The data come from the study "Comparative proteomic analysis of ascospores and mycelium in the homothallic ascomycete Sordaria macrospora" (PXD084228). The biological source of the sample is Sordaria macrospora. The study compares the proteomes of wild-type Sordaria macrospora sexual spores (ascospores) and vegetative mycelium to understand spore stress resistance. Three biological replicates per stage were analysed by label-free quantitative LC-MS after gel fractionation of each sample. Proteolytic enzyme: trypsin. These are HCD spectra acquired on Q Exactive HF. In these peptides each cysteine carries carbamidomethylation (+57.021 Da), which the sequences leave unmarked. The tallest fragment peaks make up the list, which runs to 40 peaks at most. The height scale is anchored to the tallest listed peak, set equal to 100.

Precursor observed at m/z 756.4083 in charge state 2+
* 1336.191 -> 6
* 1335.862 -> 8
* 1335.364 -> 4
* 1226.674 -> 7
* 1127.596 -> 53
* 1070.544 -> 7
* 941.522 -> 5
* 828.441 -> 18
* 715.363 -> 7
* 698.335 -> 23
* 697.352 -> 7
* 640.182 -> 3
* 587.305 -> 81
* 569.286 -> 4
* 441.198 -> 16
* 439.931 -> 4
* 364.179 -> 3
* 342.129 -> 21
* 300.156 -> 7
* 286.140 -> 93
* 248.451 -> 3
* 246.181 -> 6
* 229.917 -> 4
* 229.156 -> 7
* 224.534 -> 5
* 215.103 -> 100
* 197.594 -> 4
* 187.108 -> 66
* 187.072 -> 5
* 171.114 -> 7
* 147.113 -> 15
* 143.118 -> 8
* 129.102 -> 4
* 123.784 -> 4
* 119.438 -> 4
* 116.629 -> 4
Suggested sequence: DVAVGELLQPDEVK (confidence 0.90)
Calculated monoisotopic mass: 1510.7879 Da
Precursor mass error: +9.4 ppm
Bond coverage: 8 of 13
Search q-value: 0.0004
From protein: Protein SDS23 (SMACR_03525, A0A8S9A3Z6)
Position in protein: 115-128
Taxon: Sordaria macrospora
Observed mass: 1510.802 Da
Order not fixed by the main ion series: D1-V2, G5-L7, P10-E12
Assignments:
b2: 215.103
b3: 286.140
y5: 587.305
a2: 187.108
y10: 1127.596
y6-NH3: 698.335
internal PDE: 342.129
y7: 828.441
internal PDEV: 441.198
y1: 147.113
internal VA-CO: 143.118
y6: 715.363
y2-NH3: 229.156
y11: 1226.674
internal GEL: 300.156
internal VA: 171.114
y6-H2O: 697.352
y2: 246.181
internal GE: 187.072
y1-H2O: 129.102